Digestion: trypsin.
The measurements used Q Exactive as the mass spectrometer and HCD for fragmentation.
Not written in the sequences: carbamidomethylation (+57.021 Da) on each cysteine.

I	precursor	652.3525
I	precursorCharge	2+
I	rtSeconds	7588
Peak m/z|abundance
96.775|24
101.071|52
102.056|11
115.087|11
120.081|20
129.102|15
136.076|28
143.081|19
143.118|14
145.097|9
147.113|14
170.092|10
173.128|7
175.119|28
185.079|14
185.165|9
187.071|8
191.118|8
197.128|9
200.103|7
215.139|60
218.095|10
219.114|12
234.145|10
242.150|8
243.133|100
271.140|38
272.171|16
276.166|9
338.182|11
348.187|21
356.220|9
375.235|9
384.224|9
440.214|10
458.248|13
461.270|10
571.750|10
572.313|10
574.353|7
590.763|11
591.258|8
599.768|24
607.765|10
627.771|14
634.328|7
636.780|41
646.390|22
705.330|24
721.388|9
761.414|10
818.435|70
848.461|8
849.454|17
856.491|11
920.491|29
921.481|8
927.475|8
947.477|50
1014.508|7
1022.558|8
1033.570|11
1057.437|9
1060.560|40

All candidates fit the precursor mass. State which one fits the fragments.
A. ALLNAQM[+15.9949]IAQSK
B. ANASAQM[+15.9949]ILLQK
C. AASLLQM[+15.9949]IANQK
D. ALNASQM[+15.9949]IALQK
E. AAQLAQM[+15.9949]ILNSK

Select E (AAQLAQM[+15.9949]ILNSK). Matches (b and y ions) = 2 for A, 1 for B, 2 for C, 1 for D and 12 for E.

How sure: good
Peak assignments: 101.071 is Q immonium, 271.140 is b3, 920.491 is y8, 348.187 is y3, 143.081 is b2, 849.454 is y7, 129.102 is y1-H2O, 147.113 is y1, 1033.570 is y9, 115.087 is a2, 856.491 is y8-CH4SO, 461.270 is y4, 572.313 is y10-H2O++, 234.145 is y2, 721.388 is y6, 384.224 is b4, 574.353 is y5